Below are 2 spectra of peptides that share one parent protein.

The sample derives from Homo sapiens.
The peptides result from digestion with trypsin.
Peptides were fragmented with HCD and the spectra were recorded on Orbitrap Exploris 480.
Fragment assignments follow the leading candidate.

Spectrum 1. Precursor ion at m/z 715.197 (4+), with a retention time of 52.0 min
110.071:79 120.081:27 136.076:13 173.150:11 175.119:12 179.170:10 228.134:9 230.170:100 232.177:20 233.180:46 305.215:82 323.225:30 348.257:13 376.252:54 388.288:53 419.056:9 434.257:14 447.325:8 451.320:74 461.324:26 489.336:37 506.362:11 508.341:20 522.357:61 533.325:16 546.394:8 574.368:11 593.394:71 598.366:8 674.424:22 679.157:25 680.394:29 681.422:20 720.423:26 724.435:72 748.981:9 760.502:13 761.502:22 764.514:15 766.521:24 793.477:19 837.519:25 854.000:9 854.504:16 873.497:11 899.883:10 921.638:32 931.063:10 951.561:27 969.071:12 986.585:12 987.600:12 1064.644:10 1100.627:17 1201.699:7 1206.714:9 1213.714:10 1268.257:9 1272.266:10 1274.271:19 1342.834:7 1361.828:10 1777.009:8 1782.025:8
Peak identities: y1 = 451.320, y2 = 522.357, y3 = 593.394, y4 = 724.435, y5 = 837.519, y6 = 951.561, y7 = 1064.644, y8 2+ = 748.981, y12 2+ = 969.071, b1 = 376.252, b2 = 489.336, b3 = 921.638, b3 2+ = 461.324, b5 2+ = 574.368, b7 = 1361.828, b7 2+ = 681.422, b10 3+ = 674.424, a1 = 348.257, internal-PEVDK(+304.21) = 873.497, internal-PEVDK(+304.21)L = 986.585, tag ion = 305.215
Peptide call: (+304.21)-ALK(+304.21)PEVDK(+304.21)LNIMAAK(+304.21)
How sure: very strong
Close rivals: none

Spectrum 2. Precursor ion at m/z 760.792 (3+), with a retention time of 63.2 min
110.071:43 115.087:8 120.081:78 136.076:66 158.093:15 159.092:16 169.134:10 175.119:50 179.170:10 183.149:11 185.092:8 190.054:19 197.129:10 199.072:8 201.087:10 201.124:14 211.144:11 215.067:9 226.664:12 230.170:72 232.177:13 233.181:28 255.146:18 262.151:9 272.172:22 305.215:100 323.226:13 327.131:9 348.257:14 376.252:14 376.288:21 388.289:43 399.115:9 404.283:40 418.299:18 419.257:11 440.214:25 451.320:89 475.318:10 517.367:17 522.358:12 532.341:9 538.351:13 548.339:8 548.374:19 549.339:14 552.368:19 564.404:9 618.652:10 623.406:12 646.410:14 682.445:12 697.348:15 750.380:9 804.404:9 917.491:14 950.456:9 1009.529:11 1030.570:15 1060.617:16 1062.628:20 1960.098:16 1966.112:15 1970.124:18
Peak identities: y1 = 175.119, y2 = 272.172, y7 = 804.404, y8 = 917.491, y9 = 1030.570, b1 = 404.283, b2 = 517.367, b3 = 646.410, b7 2+ = 682.445, y1-NH3 = 158.093, y2-NH3 = 255.146, a1 = 376.288, tag ion = 305.215
Peptide call: (+304.21)-VLEATK(+304.21)LLSNTVMPR
How sure: very strong
Close rivals: none

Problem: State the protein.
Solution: Catenin alpha-1 (CTNNA1, P35221).

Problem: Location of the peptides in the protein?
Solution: ALKPEVDKLNIMAAK (179-193), VLEATKLLSNTVMPR (572-586).

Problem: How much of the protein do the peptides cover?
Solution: They cover 3% of the protein, 30 of its 906 residues.